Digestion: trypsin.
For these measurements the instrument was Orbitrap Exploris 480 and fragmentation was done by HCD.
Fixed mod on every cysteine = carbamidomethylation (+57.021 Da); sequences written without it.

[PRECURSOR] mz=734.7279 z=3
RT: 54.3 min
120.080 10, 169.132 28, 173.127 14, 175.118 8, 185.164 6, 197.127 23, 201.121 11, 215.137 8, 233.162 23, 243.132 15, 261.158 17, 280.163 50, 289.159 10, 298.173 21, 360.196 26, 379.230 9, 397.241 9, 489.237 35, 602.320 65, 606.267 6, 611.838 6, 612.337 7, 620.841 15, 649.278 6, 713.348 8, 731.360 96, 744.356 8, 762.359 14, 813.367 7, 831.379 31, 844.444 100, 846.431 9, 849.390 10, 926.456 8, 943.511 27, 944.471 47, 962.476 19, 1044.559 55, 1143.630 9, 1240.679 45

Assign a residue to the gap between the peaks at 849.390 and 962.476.
Gap of 113.086 observed, consistent with residue mass 113.084 for leucine or isoleucine (L/I).

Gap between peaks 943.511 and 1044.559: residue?
Observed difference: 101.048. Matching residue: threonine (T). Residue mass: 101.048.

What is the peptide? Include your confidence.
IFTEDGVSIPVTVIEIEANR, probability 99%

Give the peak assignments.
[(844.444, "y7"), (731.360, "y6"), (602.320, "y5"), (1044.559, "y9"), (280.163, "int SIP-18"), (944.471, "b9-18"), (1240.679, "y11"), (489.237, "y4"), (831.379, "b8-18"), (169.132, "int PV-28"), (943.511, "y8"), (360.196, "y3"), (233.162, "a2"), (197.127, "int PV"), (298.173, "int SIP"), (962.476, "b9"), (261.158, "b2"), (243.132, "int IE"), (620.841, "y11^2+"), (173.127, "int SI-28"), (762.359, "b7"), (201.121, "int SI"), (849.390, "b8"), (120.080, "immonium F"), (289.159, "y2"), (1143.630, "y10"), (397.241, "int VSIP"), (744.356, "b7-18"), (215.137, "int IE-28"), (175.118, "y1"), (713.348, "y6-18"), (612.337, "y11-18^2+ iso1"), (611.838, "y11-18^2+"), (606.267, "b5")]